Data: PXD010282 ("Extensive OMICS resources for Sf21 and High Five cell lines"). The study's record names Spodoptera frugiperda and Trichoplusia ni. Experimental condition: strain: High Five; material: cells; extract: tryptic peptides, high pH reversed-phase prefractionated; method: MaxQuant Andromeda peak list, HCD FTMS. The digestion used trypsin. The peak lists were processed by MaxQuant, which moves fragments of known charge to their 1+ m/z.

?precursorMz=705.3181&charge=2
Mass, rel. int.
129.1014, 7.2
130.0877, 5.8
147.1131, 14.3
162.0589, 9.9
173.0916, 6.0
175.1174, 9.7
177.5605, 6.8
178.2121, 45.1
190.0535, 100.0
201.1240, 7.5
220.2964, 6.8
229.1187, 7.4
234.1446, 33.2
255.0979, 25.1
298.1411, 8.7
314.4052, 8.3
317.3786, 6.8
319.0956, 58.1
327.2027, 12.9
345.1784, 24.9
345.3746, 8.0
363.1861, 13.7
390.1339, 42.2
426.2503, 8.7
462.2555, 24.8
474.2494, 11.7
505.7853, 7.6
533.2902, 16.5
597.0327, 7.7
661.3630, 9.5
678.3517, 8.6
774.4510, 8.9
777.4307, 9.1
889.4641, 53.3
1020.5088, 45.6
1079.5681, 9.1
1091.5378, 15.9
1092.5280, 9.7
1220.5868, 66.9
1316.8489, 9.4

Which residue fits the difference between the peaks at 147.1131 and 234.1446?
Taking the difference yields 87.0315, in agreement with serine (S), residue mass 87.0320.

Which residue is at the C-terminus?
Lysine (K).

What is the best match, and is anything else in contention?
1) [+42.0106]-M[+15.9949]EAMDIQAVESK 0.99

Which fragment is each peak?
190.0535 [b1+], 1220.5868 [y11+], 319.0956 [b2+], 889.4641 [y8+], 1020.5088 [y9+], 390.1339 [b3+], 234.1446 [y2+], 255.0979 [b2-CH4SO+], 345.1784 [y3-H2O+], 462.2555 [y4+], 533.2902 [y5+], 1091.5378 [y10+], 147.1131 [y1+], 363.1861 [y3+], 162.0589 [a1+], 661.3630 [y6+], 201.1240 [DI-CO internal], 229.1187 [DI internal], 129.1014 [y1-H2O+], 130.0877 [y1-NH3+]